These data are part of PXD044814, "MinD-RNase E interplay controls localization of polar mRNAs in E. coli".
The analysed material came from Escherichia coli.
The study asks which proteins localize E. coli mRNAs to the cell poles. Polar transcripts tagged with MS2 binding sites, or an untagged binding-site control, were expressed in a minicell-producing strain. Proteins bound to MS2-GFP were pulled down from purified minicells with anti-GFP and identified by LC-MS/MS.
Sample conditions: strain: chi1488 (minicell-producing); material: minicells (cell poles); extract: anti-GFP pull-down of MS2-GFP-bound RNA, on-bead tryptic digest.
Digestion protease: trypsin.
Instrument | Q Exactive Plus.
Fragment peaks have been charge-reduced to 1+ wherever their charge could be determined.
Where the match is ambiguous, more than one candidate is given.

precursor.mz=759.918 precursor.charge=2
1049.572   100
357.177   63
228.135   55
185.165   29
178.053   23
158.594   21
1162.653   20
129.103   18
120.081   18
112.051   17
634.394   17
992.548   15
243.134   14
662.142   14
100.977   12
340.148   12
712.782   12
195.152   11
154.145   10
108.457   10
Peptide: LNELGASSINFVVR
Confidence: probable, 90%
Other candidates: none in contention
Mods: none
Theoretical neutral mass: 1517.8202 Da
Matched intensity: 60%
Bonds covered: 4 of 13
From protein: Small-conductance mechanosensitive channel (mscS, P0C0S2)
Protein's organism: Escherichia coli
Marked peaks:
y10+: 1049.572
b3+: 357.177
b2+: 228.135
y11+: 1162.653
imm. F: 120.081
y9+: 992.548
int EL: 243.134
b3-NH3+: 340.148